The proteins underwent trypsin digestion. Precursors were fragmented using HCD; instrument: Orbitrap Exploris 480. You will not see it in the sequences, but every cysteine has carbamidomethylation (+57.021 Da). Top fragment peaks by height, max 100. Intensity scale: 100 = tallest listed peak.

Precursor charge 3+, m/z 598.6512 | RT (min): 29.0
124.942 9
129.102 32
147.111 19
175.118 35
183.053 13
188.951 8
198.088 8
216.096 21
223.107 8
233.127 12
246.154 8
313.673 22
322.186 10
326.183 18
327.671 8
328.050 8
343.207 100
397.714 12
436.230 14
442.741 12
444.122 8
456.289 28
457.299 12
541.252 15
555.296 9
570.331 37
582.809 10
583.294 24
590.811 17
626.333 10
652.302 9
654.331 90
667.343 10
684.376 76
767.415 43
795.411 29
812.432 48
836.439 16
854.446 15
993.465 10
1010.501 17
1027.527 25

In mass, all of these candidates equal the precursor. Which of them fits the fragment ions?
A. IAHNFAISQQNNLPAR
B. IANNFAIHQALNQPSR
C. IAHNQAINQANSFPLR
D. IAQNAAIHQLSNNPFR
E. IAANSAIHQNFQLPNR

(A)

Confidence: very high, 99%
Peak labels: y1 = 175.118, SQ-H2O internal = 198.088, SQ internal = 216.096, y2 = 246.154, b3 = 322.186, y3-NH3 = 326.183, b6++ = 327.671, y3 = 343.207, b4 = 436.230, y4 = 456.289, y5 = 570.331, b5 = 583.294, a6 = 626.333, b6 = 654.331, y6-NH3 = 667.343, y6 = 684.376, b7 = 767.415, y7-NH3 = 795.411, y7 = 812.432, b8-H2O = 836.439, b8 = 854.446, y9-NH3 = 1010.501, y9 = 1027.527